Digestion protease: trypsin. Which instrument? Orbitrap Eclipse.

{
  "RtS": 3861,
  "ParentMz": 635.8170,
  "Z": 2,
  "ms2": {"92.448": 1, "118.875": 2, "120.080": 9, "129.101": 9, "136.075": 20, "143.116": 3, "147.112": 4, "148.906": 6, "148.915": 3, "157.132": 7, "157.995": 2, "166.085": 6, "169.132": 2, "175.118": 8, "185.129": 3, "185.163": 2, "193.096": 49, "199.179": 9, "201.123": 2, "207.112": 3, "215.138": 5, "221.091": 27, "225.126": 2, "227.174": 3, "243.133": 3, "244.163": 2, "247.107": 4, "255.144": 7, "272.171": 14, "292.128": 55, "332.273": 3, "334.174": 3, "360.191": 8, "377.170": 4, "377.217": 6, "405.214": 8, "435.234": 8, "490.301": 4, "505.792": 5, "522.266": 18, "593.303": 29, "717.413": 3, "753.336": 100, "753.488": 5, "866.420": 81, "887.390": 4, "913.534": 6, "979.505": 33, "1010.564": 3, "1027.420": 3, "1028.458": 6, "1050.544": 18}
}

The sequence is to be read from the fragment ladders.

In neutral form, the 2+ precursor at m/z 635.8170 has a mass of 1269.619 Da.

y series, read from the C-terminus, starting from water plus a proton (19.018):
y1 175.118: +156.100 = R
y2 272.171: +97.053 = P
y3 435.234: +163.063 = Y
y4 522.266: +87.032 = S
y5 593.303: +71.037 = A
y6 753.336: +160.033 = C(+57.02)
y7 866.420: +113.084 = L/I
y8 979.505: +113.085 = L/I
y9 1050.544: +71.039 = A
What remains between the final y ion and the whole peptide (MH+)? 220.08 = a gap that fits G + Y (order open)

b ions in order from the N-terminus, measured from a proton (1.007):
b2 221.091: +220.084 = a gap that fits G + Y (order open)
b3 292.128: +71.037 = A
b4 405.214: +113.086 = L/I

From these steps alone: [gap 220.084]ALLC(+57.02)ASYPR. L is written for L/I.

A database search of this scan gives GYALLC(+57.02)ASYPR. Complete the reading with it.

Gap 220.084 -> GY (220.085)
Calculated mass 1269.618 Da; observed 1269.619 Da.

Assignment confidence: 99%
Assignments: 136.075 = imm. Y | 157.132 = int AL-CO | 175.118 = y1 | 185.129 = int AL | 193.096 = a2 | 199.179 = int LL-CO | 221.091 = b2 | 227.174 = int LL | 255.144 = y2-NH3 | 272.171 = y2 | 292.128 = b3 | 377.170 = y6++ | 377.217 = a4 | 405.214 = b4 | 435.234 = y3 | 522.266 = y4 | 593.303 = y5 | 753.336 = y6 | 866.420 = y7 | 979.505 = y8 | 1050.544 = y9